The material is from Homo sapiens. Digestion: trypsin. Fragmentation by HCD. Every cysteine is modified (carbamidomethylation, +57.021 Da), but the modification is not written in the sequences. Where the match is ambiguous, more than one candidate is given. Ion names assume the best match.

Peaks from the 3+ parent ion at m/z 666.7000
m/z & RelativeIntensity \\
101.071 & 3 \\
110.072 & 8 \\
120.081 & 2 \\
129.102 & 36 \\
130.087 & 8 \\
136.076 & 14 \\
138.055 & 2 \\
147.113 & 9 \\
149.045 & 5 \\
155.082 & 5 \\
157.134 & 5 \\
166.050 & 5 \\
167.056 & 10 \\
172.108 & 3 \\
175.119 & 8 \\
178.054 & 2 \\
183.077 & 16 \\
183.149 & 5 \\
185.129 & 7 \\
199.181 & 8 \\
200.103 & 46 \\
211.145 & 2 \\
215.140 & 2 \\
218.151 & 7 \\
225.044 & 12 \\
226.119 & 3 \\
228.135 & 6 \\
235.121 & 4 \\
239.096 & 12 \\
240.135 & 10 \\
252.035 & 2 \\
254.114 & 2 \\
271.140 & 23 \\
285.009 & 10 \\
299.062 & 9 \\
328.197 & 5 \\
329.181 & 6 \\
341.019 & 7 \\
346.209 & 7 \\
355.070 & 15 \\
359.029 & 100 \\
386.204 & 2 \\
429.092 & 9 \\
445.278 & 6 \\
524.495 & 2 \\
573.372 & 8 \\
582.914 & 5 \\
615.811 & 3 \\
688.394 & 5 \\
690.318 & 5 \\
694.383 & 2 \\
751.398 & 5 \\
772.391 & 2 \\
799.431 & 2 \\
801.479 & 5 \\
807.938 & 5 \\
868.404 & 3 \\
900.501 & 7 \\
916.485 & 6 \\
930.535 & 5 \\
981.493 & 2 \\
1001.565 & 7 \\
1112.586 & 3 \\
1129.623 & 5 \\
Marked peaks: 147.113 y1 +K, 218.151 y2 +A, 346.209 y3 +Q, 445.278 y4 +V, 573.372 y5 +K, 688.394 y6 +D, 801.479 y7 +L, 930.535 y8 +E, 1001.565 y9 +A, 1129.623 y10 +Q, 751.398 y13^2+ +DEK, 807.938 y14^2+ +L, 200.103 b2 +AQ, 271.140 b3 +A, 129.102 y1-H2O, 130.087 y1-NH3, 328.197 y3-H2O, 329.181 y3-NH3, 799.431 y14-NH3^2+, 183.077 b2-NH3, 254.114 b3-NH3, 172.108 a2, 386.204 internal EKQ, 101.071 imm(Q)
Assignment: AQALLDEKQAELDKVQAK
Probability correct: 0.99
Molecular formula: C86H148N24O30; Theoretical neutral mass: 1997.0793 Da; Mass error: -0.6 ppm; Backbone bonds with an ion: 14 of 17; Species: Homo sapiens; Residues the ladder does not order: A1-Q2, D6-K8